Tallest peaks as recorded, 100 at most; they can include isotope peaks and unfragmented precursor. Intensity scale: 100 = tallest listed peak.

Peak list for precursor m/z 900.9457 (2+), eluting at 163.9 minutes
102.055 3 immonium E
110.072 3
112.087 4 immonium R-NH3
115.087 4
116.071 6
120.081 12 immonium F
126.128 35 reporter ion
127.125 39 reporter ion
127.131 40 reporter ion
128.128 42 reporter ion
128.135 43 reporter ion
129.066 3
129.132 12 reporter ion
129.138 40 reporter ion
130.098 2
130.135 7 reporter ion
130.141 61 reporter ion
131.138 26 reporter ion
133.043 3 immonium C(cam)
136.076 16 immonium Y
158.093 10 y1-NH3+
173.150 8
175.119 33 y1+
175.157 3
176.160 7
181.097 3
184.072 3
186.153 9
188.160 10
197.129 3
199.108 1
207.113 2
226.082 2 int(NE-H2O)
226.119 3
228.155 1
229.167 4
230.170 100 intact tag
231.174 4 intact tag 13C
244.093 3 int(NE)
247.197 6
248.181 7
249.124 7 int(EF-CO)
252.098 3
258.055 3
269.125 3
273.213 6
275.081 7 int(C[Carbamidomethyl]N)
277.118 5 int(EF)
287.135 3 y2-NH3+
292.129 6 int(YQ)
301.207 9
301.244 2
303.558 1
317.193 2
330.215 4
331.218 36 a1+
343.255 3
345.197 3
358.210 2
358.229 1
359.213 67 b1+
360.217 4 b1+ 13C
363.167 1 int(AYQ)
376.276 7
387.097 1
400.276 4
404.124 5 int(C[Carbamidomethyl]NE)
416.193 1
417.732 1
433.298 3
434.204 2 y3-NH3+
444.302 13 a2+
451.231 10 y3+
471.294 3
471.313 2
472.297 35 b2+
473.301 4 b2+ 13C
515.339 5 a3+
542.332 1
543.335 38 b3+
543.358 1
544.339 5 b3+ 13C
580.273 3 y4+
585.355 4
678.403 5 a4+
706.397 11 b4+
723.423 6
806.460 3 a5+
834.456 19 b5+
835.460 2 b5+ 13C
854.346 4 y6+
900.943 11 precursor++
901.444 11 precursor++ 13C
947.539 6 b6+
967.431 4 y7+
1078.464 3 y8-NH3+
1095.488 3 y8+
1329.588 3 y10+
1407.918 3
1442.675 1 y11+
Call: [TMT6plex]-ELAYQIC[Carbamidomethyl]NEFER, probability 99%
Elemental formula: C76[13C]4H122N19[15N]O25S
Error: +3.0 ppm
Bond coverage: 9 of 11
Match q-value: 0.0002
Observed mass: 1799.877 Da

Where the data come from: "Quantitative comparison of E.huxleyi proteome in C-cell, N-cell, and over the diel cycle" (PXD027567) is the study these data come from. The sample was taken from Emiliania huxleyi. The enzyme used for digestion was trypsin. Precursors were fragmented using HCD; instrument: Q Exactive HF.